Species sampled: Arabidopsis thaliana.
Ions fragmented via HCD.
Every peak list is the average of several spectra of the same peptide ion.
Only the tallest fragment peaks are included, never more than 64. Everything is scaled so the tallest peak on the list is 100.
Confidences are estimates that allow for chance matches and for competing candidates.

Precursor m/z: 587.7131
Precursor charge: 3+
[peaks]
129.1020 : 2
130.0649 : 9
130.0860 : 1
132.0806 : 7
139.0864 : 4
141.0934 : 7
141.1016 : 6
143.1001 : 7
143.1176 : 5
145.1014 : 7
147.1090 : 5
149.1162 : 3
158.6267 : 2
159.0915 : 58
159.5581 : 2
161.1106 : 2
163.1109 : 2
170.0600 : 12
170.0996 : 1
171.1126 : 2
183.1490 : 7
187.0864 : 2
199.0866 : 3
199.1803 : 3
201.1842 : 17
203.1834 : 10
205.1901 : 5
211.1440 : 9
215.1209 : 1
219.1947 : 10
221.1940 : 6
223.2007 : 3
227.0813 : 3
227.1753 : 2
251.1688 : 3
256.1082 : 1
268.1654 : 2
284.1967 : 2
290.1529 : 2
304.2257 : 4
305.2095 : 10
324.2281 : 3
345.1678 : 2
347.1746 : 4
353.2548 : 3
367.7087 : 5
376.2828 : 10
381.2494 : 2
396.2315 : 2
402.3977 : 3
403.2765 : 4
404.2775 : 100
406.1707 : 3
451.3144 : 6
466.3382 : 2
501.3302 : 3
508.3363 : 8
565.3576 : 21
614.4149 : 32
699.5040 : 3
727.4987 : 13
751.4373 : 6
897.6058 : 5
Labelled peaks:
* 451.3144 = y1
* 508.3363 = y2
* 565.3576 = y3
* 751.4373 = y4
* 404.2775 = b1
* 501.3302 = b2
* 614.4149 = b3
* 727.4987 = b4
* 897.6058 = b6
* 367.7087 = y4-NH3++
* 376.2828 = a1
* 699.5040 = a4
* 143.1176 = LG-CO internal
* 171.1126 = LG internal
* 183.1490 = PL-CO internal
* 199.1803 = LI-CO internal
* 211.1440 = PL internal
* 227.1753 = LI internal
* 284.1967 = ILG internal
* 324.2281 = PLI internal
* 159.0915 = imm W
* 305.2095 = cleaved tag
Likeliest peptide: [iTRAQ8plex]-VPLILGIWGGK[iTRAQ8plex], confident
Matched intensity: 64%; Protein: Ribulose bisphosphate carboxylase/oxygenase activase, chloroplastic (RCA, P10896); Taxon: Arabidopsis thaliana; Order not shown by the fragments: L5-G6